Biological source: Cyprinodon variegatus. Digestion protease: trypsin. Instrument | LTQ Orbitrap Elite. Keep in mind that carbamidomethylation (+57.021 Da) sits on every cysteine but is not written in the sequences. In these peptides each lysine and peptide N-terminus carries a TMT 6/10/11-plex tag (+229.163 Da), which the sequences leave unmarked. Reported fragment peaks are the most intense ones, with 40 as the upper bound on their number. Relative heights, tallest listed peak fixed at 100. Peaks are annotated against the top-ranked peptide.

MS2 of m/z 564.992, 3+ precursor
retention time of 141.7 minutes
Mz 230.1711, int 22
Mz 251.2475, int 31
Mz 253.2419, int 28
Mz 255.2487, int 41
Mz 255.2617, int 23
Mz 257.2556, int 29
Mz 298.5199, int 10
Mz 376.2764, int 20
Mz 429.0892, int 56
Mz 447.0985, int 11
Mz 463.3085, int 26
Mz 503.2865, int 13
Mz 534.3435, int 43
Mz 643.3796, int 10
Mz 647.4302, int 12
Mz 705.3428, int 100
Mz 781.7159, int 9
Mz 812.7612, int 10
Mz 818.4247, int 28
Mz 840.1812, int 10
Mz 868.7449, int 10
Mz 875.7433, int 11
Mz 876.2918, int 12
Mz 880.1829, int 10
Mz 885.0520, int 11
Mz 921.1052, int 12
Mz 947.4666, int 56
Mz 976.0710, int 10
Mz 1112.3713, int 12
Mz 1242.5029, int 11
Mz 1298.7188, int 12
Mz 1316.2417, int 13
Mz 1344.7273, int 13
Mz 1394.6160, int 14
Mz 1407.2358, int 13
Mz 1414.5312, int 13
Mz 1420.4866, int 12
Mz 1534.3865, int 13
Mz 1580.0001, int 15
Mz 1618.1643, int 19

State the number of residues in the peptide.
It contains 11 residues.

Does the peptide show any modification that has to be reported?
No reportable modification.

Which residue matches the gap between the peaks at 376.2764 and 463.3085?
Delta = 87.0321; match: serine (S) (residue mass 87.0320).

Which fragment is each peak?
230.17 [cleaved tag], 376.28 [y1], 463.31 [y2], 503.29 [b2], 534.34 [y3], 647.43 [y4], 705.34 [b4], 818.42 [b5], 947.47 [b6]

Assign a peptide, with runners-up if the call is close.
ICSDLEVLASK [firm, 99%]